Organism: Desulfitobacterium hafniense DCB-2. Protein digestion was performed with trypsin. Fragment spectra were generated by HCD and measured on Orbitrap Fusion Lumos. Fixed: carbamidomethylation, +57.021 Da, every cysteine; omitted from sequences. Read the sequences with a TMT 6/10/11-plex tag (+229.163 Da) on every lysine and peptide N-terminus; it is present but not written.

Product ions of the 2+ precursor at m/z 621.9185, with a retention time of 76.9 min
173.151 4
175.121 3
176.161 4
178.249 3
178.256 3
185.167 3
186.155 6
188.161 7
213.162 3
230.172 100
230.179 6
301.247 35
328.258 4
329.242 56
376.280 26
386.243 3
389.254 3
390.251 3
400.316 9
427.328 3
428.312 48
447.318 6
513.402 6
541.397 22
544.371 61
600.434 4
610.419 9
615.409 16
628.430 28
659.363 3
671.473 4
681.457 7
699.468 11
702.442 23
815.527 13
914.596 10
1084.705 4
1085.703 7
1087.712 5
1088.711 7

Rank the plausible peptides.
VVISAPAK
Probability correct: 0.99
Next best: none

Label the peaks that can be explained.
376.280 is y1, 447.318 is y2, 544.371 is y3, 615.409 is y4, 702.442 is y5, 815.527 is y6, 914.596 is y7, 329.242 is b1, 428.312 is b2, 541.397 is b3, 628.430 is b4, 699.468 is b5, 610.419 is b4-H2O, 681.457 is b5-H2O, 301.247 is a1, 400.316 is a2, 513.402 is a3, 600.434 is a4, 671.473 is a5, 185.167 is int(VI-CO), 213.162 is int(VI), 230.172 is intact tag

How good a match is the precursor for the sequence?
The error is +9.0 ppm relative to the theoretical m/z of 621.9129.

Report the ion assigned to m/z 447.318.
m/z 447.318: y2, the last 2 residues (AK), charge 1+.

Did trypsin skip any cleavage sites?
Zero missed sites.